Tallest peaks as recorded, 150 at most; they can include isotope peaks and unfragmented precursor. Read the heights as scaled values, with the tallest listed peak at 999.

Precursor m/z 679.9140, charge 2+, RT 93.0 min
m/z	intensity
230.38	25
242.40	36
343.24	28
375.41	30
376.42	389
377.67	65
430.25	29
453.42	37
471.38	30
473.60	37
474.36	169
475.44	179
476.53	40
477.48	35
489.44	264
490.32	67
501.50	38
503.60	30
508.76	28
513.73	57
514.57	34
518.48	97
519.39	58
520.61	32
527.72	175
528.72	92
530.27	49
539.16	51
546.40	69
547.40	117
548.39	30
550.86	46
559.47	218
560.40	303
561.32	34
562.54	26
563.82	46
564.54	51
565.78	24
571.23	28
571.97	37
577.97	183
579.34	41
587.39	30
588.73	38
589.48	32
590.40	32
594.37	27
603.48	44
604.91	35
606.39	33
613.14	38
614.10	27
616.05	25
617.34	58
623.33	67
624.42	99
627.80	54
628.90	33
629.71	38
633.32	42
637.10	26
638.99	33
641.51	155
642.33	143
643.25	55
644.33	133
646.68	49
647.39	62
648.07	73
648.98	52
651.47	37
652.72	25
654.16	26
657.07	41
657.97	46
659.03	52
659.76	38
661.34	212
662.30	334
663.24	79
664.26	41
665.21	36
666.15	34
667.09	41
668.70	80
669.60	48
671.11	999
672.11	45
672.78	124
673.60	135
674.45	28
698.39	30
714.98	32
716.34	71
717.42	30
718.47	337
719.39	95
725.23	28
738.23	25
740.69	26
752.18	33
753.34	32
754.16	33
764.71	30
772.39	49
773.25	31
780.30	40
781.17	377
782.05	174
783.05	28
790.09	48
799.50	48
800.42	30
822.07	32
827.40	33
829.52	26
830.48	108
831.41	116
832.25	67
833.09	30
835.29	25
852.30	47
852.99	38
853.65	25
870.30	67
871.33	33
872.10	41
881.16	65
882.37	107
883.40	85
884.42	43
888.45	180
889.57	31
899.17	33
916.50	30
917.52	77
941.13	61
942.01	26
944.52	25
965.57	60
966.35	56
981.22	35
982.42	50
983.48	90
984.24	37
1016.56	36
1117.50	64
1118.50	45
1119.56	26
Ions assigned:
y_1 376.42
y_2 489.44
y_3 560.40
y_4 661.34
y_5 718.47
y_6 831.41
y_7 888.45
y_9(2+) 559.47
b_3 343.24
b_6 641.51
b_7 698.39
b_8 799.50
b_10 983.48
y_4-NH3 644.33
b_6-NH3 624.42
b_10-H2O 965.57
precursor-H2O(2+) 671.11
y_2 isotope 490.32
y_3 isotope 561.32
y_5 isotope 719.39
b_8 isotope 800.42
y_6 isotope 832.25
y_7 isotope 889.57
Potential peptides: {"LQTQGLGTALK(+229.16)": 0.99}
Modified residues: a TMT 6/10/11-plex tag on K11; Calculated monoisotopic mass: 1357.8132 Da; Precursor error: +0.2 ppm; Backbone bonds with an ion: 9 of 10; Measured neutral mass: 1357.813 Da

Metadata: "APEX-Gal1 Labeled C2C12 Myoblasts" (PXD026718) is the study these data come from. Species: Mus musculus. Sample conditions: strain: C2C12; material: myoblast cells; treatment: APEX-galectin-1 proximity labeling; extract: streptavidin enrichment of biotinylated proteins. Proteins were digested with trypsin. The peptide ions were fragmented by CID; the mass spectrometer was Orbitrap Fusion. Fragment m/z values are accurate only to about 0.5.